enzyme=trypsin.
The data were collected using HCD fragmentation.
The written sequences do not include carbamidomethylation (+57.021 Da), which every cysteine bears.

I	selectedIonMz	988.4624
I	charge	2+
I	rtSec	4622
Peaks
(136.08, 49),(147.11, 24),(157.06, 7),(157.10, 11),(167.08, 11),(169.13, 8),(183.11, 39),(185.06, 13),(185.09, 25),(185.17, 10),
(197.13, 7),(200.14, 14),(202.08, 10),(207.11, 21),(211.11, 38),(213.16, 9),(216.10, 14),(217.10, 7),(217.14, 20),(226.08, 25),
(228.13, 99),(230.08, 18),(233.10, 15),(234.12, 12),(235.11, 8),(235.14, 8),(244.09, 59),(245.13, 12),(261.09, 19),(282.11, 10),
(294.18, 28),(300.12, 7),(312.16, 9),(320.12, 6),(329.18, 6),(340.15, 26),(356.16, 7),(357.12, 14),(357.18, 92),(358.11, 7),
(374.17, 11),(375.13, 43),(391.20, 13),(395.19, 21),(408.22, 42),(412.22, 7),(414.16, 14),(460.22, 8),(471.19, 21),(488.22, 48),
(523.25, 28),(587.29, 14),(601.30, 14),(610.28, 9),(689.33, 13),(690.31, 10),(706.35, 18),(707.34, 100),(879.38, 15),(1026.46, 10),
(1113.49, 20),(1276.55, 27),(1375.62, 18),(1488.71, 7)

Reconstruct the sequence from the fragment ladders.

The neutral mass of the precursor (m/z 988.4624, 2+) is 1974.910 Da.

y-ion series, C-terminus onward, starting at 19.018 (water plus a proton):
y1 147.11: +128.09 = K
y2 294.18: +147.07 = F
y3 408.22: +114.04 = N
y4 523.25: +115.03 = possibly D
y5 610.28: +87.03 = S
y6 707.34: +97.06 = P
y8 879.38: +172.04 = a gap that may be D + G (this step gives no order)
y9 1026.46: +147.08 = F
y10 1113.49: +87.03 = S
y11 1276.55: +163.06 = Y
y12 1375.62: +99.07 = V
y13 1488.71: +113.09 = L/I
From the final y ion to the full peptide (MH+): 487.21 = a stretch of undetermined residues

b series, read from the N-terminus, starting from a proton (1.007):
b2 228.13: +227.12 = a gap that may be A + R, or L/I + N, or Q + V (this step gives no order)
b3 357.18: +129.05 = E
b4 488.22: +131.04 = M
b5 601.30: +113.08 = L/I

That gives <227.12>EMLVYSF<172.04>PS<115.03>NFK; these steps do not settle the rest. Mass does not tell L from I, so L stands for either.

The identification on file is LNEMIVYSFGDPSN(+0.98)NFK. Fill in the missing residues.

- LN: calculated 227.127, observed 227.12
- GD: calculated 172.048, observed 172.04
- N(+0.98): calculated 115.027, observed 115.03
Total: 1974.903 Da calculated, 1974.910 Da from the precursor.

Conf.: 98%
Interpreted peaks: {"y1": 147.11, "y2": 294.18, "y3": 408.22, "y4": 523.25, "y5": 610.28, "y6": 707.34, "y8": 879.38, "y9": 1026.46, "y10": 1113.49, "y11": 1276.55, "y12": 1375.62, "y13": 1488.71, "b2": 228.13, "b3": 357.18, "b4": 488.22, "b5": 601.30, "y3-NH3": 391.20, "y6-H2O": 689.33, "y6-NH3": 690.31, "b2-NH3": 211.11, "b3-NH3": 340.15, "b4-NH3": 471.19, "a2": 200.14, "a3": 329.18, "a4": 460.22, "internal-PS-CO": 157.10, "internal-PS-H2O": 167.08, "internal-PS": 185.09, "internal-IV-CO": 185.17, "internal-N(+0.98)N-CO": 202.08, "internal-SF-CO": 207.11, "internal-IV": 213.16, "internal-NE-CO": 216.10, "internal-SF-H2O": 217.10, "internal-MI-CO": 217.14, "internal-NE-H2O": 226.08, "internal-N(+0.98)N": 230.08, "internal-EM-CO": 233.10, "internal-SF": 235.11, "internal-NE": 244.09, "internal-MI": 245.13, "internal-EM": 261.09, "internal-DPS-H2O": 282.11, "internal-DPS": 300.12, "internal-FGD": 320.12, "internal-EMI-H2O": 356.16, "internal-NEM-H2O": 357.12, "internal-EMI": 374.17, "internal-NEM": 375.13, "internal-PSN(+0.98)N": 414.16, "Imm-Y": 136.08}